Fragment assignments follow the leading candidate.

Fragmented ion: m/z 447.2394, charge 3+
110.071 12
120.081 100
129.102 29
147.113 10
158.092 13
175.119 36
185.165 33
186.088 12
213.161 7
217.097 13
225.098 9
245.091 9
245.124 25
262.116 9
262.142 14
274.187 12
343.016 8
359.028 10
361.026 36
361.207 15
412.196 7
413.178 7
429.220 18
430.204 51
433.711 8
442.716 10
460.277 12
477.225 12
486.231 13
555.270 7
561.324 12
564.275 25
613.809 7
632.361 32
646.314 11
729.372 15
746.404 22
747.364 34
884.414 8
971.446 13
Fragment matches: y1 at 175.12, y6 at 747.36, a2 at 185.17, y10^2+ at 564.28, y8^2+ at 486.23, y1-NH3 at 158.09, y8 at 971.45, y8-H2O^2+ at 477.23, y2 at 274.19, immonium H at 110.07, y5 at 646.31, y7^2+ at 442.72, y7 at 884.41, y7-H2O^2+ at 433.71, y10-H2O^2+ at 555.27, y11^2+ at 613.81, b2 at 213.16
Potential peptides:
1) LVGVSHTNEEVR (fairly high)
Mods: none
Elemental formula: C56H94N18O20
Matched intensity: 36%
Protein: Cytochrome c1, heme protein, mitochondrial (CYT1, P07143)
Location: 115-126
Species: Saccharomyces cerevisiae
Neutral mass: 1338.696 Da
Order not shown by the fragments: G3-V4, N8-E10

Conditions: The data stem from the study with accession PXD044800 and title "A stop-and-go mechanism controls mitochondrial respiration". Origin (species): Saccharomyces cerevisiae. Sample details: material: mitochondria. Proteins were digested with trypsin. Tandem mass spectra were obtained on Orbitrap Exploris 480.